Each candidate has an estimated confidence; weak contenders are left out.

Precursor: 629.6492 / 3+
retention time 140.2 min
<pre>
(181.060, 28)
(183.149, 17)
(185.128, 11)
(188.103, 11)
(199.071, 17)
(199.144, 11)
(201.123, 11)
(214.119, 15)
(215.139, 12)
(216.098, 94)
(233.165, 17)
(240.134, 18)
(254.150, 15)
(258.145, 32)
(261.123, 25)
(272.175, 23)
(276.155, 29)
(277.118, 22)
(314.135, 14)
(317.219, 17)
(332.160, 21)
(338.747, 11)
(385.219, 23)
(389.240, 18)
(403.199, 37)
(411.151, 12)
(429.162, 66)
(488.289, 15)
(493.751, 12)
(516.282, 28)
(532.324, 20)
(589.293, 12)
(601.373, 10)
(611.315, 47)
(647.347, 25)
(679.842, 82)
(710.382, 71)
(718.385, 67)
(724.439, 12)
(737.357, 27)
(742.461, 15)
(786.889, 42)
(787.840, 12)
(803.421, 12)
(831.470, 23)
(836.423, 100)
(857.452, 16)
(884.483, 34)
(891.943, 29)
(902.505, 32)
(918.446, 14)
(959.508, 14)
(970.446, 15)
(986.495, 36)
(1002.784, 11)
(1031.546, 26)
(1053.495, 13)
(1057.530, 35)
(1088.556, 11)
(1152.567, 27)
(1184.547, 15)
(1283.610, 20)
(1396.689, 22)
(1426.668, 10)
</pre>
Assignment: SQVVDLREYYNMLEK (0.90)
Modifications: none | Elemental formula: C83H131N21O27S | Mass error: +0.7 ppm | Matched intensity: 29% | Cleavages seen: 6 of 14 | Precursor neutral mass: 1885.926 Da
Fragment annotation: 276.155 y2; 389.240 y3; 679.842 y10 2+; 737.357 y11 2+; 786.889 y12 2+; 836.423 y13 2+; 216.098 b2; 258.145 y2-H2O; 891.943 y14-NH3 2+; 199.071 b2-NH3; 188.103 a2
Looks chimeric with: RLDPEVFEAIANETKR (3+), giving 385.219 b3; 611.315 b5; 647.347 y5; 710.382 b6; 718.385 y6; 831.470 y7; 857.452 b7; 902.505 y8; 986.495 b8; 1031.546 y9; 1057.530 b9

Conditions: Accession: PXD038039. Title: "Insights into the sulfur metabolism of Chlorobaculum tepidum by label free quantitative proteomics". This one is from Chlorobaculum tepidum TLS. The sample: material: whole cell lysate; time: 40 hours post incubation. Cleaved with trypsin. Fragmentation | HCD.